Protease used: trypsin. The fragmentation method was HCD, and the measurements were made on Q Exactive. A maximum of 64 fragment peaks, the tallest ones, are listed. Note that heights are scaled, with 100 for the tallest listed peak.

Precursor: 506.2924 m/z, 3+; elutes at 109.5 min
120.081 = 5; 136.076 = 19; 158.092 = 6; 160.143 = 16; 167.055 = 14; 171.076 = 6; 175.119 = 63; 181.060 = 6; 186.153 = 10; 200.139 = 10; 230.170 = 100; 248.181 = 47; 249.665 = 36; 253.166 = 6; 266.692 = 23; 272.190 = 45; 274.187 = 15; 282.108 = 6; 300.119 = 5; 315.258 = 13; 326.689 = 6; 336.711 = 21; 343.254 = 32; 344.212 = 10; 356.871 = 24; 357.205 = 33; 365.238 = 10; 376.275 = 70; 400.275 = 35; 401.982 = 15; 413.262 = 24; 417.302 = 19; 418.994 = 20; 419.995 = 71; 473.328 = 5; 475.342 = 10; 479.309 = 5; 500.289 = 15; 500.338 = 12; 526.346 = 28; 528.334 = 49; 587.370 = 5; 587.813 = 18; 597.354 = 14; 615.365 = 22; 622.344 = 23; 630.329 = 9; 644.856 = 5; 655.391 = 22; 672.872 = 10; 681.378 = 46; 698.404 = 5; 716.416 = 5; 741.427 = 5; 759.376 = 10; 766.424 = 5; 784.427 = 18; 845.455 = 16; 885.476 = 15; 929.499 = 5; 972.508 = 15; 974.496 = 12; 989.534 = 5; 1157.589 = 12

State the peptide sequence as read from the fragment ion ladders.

The uncharged mass of the precursor at m/z 506.2924 (3+) is 1515.855 Da.

In the y series, reading runs from the C-terminus and begins at water plus a proton (19.018):
y1 175.119: +156.101 = R
y2 274.187: +99.068 = V
y? 989.534: +715.347 = a stretch that the mass alone does not identify
End of the y ladder to MH+: 527.33 = a stretch that the mass alone does not identify

The b series is read from the N-terminus and starts from a proton (1.007):
b1 343.254: +342.247 = L/I with the terminal +229.16
b2 400.275: +57.021 = G
b3 528.334: +128.059 = Q
b4 615.365: +87.031 = S
b5 716.416: +101.051 = T
b6 845.455: +129.039 = E
b7 974.496: +129.041 = E

Between the cleavages of b 974.496 and y 274.187, by the precursor mass: 269.19 = a gap, perhaps L/I + R

That gives (tmt)-LGQSTEE[269.19 Da]VR; these steps do not settle the rest. L stands for leucine or isoleucine, which have the same mass.

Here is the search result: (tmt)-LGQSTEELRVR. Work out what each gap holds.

269.19 = LR (calculated 269.185)
Calculated mass 1515.857 Da; observed 1515.855 Da.

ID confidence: confident
Assignments: 158.092 y1-NH3, 175.119 y1, 230.170 tag ion, 272.190 y4²⁺, 274.187 y2, 315.258 a1, 336.711 y5²⁺, 343.254 b1, 400.275 b2, 413.262 y3-NH3, 500.289 precursor-H2O³⁺, 500.338 a3, 526.346 y4-NH3, 528.334 b3, 587.370 a4, 587.813 y10²⁺, 597.354 b4-H2O, 615.365 b4, 622.344 b9²⁺, 655.391 y5-NH3, 698.404 b5-H2O, 716.416 b5, 784.427 y6-NH3, 845.455 b6, 885.476 y7-NH3, 972.508 y8-NH3, 974.496 b7, 989.534 y8, 1157.589 y10-NH3